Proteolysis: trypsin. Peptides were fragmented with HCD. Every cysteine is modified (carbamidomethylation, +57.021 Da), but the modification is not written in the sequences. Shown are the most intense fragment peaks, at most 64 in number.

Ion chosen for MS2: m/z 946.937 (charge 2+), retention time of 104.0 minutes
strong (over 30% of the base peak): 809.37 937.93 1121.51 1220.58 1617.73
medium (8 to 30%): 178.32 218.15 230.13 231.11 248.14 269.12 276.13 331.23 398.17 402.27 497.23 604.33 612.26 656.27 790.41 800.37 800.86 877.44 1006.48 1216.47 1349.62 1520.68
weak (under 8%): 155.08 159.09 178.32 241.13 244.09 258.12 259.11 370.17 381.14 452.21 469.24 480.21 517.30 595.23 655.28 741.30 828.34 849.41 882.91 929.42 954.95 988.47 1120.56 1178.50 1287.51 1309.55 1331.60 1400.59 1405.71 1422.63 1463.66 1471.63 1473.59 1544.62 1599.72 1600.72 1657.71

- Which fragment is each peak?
  y2 +AK 218.15; y3 +L 331.23; y4 +A 402.27; y5 +D 517.30; y6 +S 604.33; y7 +W 790.41; y8 +S 877.44; y9 +E 1006.48; y10 +D 1121.51; y11 +V 1220.58; y12 +E 1349.62; y13 +N 1463.66; y14 +G 1520.68; y15 +P 1617.73; y15++ 809.37; y16++ +F 882.91; b2 +QF 276.13; y9-H2O 988.47; y12-H2O 1331.60; y15-H2O 1599.72; y15-H2O++ 800.37; y15-NH3++ 800.86; b2-H2O 258.12; b2-NH3 259.11; b6-H2O 655.28; b6-NH3 656.27; b13-H2O 1473.59; b14-H2O 1544.62; b15-H2O 1657.71; a2 248.14; p-H2O++ 937.93; PG internal 155.08; NE internal 244.09; PGN internal 269.12; PGNE internal 398.17; PGNEV internal 497.23; PGNEVD internal 612.26; imm(W) 159.09; y15-H2O 13C 1600.72

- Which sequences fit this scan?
  QFPGNEVDESWSDALAK, 99%